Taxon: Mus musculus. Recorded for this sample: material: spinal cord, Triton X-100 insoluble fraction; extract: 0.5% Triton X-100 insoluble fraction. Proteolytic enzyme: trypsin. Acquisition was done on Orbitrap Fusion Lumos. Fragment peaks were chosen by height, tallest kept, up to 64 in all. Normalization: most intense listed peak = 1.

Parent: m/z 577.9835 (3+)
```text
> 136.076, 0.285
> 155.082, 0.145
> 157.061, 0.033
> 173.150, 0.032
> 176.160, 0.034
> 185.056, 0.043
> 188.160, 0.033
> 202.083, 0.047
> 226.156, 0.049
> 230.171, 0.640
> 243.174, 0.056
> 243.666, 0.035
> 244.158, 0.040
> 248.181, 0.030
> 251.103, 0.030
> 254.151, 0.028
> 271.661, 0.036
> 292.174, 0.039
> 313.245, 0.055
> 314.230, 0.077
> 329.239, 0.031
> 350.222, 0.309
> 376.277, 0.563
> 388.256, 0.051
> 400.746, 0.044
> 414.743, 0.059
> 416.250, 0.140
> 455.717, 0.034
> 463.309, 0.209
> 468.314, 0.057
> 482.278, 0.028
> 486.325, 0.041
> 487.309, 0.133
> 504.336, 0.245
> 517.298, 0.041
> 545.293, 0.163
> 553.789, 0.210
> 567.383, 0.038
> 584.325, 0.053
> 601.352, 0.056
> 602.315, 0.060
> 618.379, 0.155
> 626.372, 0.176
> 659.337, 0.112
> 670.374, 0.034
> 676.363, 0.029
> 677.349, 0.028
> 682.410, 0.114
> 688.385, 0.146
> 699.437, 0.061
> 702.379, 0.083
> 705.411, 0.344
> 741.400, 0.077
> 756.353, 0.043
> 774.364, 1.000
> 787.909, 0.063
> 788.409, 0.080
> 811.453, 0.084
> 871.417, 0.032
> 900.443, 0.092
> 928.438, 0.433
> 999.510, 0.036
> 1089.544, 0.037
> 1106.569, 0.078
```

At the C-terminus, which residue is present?
It is lysine (K).

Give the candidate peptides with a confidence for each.
(tmt)-VRVDEYDYSK(tmt)
Conf.: 0.99

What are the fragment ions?
- 136.08: immonium Y
- 230.17: tag ion
- 243.17: b2(2+)
- 329.24: b1
- 350.22: b4(2+)
- 376.28: y1
- 414.74: b5(2+)
- 463.31: y2
- 468.31: b2-NH3
- 553.79: b7(2+)
- 567.38: b3-NH3
- 626.37: y3
- 682.41: b4-NH3
- 699.44: b4
- 741.40: y4
- 811.45: b5-NH3
- 1089.54: b7-NH3
- 1106.57: b7